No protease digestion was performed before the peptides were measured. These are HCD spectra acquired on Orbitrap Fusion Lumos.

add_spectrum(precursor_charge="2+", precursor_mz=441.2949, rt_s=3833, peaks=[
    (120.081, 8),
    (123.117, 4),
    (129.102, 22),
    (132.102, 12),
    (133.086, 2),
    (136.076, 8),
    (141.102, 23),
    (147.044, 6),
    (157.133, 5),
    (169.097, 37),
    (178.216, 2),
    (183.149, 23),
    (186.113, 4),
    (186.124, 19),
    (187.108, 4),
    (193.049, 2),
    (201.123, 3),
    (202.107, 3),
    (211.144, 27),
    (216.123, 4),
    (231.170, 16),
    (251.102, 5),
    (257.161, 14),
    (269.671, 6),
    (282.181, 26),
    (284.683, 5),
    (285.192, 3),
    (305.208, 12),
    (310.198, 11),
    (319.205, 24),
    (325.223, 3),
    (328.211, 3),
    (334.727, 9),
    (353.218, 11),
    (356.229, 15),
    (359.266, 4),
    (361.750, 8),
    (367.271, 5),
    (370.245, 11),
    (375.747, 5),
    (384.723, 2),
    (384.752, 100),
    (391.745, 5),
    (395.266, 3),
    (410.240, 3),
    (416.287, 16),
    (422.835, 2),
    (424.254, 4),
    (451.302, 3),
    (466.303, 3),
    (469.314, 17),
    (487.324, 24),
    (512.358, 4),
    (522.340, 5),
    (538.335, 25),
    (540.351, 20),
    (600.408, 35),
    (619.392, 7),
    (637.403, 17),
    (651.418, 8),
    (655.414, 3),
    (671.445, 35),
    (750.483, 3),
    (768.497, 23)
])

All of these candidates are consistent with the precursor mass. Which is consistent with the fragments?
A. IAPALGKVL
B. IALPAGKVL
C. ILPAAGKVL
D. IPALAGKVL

Option D, IPALAGKVL.

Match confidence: very high
Explained peaks: 384.752 is y8^2, 169.097 is int PA, 671.445 is y7, 600.408 is y6, 211.144 is b2, 282.181 is b3, 538.335 is int PALAGK, 487.324 is y5, 141.102 is int PA-CO, 183.149 is a2, 768.497 is y8, 186.124 is int GK, 416.287 is y4, 231.170 is y2, 356.229 is int AGKV, 257.161 is int AGK, 132.102 is y1, 353.218 is int PALA, 370.245 is int LAGK, 651.418 is b7, 375.747 is b8^2, 367.271 is a4, 359.266 is y3, 285.192 is int GKV, 410.240 is int PALAG, 395.266 is b4, 750.483 is b8, 466.303 is b5